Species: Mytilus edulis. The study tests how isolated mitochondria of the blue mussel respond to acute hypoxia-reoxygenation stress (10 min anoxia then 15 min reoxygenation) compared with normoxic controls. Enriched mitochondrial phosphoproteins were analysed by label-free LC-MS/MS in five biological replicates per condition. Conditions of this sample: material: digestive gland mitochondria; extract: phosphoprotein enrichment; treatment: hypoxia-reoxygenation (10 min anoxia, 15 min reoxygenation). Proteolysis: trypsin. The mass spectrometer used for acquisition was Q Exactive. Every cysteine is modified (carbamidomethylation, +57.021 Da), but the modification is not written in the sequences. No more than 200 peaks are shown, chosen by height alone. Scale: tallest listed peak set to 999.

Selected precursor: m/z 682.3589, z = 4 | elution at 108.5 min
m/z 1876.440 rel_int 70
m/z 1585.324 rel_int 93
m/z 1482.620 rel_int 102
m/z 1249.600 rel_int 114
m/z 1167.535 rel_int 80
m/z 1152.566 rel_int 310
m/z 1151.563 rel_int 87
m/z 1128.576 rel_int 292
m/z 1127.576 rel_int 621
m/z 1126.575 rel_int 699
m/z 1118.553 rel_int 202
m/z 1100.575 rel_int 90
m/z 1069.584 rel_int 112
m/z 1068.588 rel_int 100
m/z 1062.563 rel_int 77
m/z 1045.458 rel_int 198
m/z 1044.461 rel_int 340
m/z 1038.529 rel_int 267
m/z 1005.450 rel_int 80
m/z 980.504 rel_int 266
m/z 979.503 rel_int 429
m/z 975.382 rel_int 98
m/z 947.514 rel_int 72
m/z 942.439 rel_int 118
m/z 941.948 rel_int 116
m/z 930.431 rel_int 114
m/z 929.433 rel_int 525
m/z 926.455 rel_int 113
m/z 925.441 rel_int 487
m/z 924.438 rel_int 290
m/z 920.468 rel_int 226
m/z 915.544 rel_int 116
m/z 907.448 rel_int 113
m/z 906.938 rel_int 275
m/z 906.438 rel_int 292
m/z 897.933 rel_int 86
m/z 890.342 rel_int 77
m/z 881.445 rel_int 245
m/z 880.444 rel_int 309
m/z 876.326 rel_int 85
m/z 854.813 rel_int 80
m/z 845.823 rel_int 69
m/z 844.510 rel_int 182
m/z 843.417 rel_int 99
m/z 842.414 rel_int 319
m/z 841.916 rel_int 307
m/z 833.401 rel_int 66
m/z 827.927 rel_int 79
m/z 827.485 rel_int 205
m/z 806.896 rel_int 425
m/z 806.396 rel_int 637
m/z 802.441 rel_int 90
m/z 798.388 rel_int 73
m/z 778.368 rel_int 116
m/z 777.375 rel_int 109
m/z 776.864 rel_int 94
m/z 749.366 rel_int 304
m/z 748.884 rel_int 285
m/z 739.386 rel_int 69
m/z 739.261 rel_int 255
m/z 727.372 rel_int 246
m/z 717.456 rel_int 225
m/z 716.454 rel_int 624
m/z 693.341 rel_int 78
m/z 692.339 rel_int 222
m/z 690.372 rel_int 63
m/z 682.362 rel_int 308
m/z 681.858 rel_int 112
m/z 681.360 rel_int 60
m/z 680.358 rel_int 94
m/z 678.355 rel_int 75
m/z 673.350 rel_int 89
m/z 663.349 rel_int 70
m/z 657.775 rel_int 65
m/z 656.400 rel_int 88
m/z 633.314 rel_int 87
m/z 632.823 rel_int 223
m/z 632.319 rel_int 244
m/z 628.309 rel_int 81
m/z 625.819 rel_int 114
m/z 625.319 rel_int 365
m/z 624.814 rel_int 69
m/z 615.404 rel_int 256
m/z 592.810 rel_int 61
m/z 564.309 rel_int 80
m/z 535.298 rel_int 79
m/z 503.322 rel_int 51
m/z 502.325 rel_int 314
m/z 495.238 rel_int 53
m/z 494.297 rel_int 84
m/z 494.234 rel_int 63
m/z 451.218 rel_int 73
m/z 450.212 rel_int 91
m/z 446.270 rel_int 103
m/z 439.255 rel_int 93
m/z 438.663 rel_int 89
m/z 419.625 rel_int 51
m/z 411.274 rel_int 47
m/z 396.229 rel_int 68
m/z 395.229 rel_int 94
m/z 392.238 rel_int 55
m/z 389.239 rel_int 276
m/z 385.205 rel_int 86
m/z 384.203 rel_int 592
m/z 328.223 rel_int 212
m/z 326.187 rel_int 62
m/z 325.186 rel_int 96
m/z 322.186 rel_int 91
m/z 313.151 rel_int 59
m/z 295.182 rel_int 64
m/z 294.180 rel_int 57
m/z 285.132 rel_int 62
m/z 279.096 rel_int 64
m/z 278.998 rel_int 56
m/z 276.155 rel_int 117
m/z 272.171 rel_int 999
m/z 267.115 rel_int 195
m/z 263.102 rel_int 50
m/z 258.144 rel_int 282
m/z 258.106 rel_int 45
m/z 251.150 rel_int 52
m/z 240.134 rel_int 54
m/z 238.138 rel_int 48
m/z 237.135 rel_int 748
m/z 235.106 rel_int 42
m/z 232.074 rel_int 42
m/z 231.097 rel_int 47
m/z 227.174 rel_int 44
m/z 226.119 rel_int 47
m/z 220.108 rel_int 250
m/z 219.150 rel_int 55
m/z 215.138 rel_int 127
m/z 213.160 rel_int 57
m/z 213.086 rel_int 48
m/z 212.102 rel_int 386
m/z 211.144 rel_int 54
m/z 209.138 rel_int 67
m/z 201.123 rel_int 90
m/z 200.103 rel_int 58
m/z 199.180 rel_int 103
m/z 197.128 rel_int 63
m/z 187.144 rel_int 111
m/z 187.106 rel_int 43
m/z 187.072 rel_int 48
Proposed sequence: NPTHLADQQIHQIDAEAQTLLIEK [0.99]
PTMs: none | Chemical formula: C118H192N34O40 | Precursor error: +1.1 ppm | Share of listed intensity explained: 31% | Bond coverage: 17 of 23 | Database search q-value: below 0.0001 | Species: Mytilus edulis | Order not shown by the fragments: N1-P2, L5-D7, Q8-I10, E23-K24
Fragment ions:
y2: 276.155
y3: 389.239
y4: 502.325
y5: 615.404
y6: 716.454
y7: 844.510
y8: 915.544
b2: 212.102
b3: 313.151
b4: 450.212
b7: 749.366
b10: 1118.553
b11++: 628.309
b12++: 692.339
b13++: 748.884
b14++: 806.396
b15++: 841.916
b16++: 906.438
b17++: 941.948
y2-H2O: 258.144
y7-NH3: 827.485
y18-NH3++: 1038.529
b9-H2O++: 494.234
b15-NH3++: 833.401
b16-NH3++: 897.933
int. HLA: 322.186
int. TLL: 328.223
y6 isotope: 717.456
b14++ isotope: 806.896
b15++ isotope: 842.414
b16++ isotope: 906.938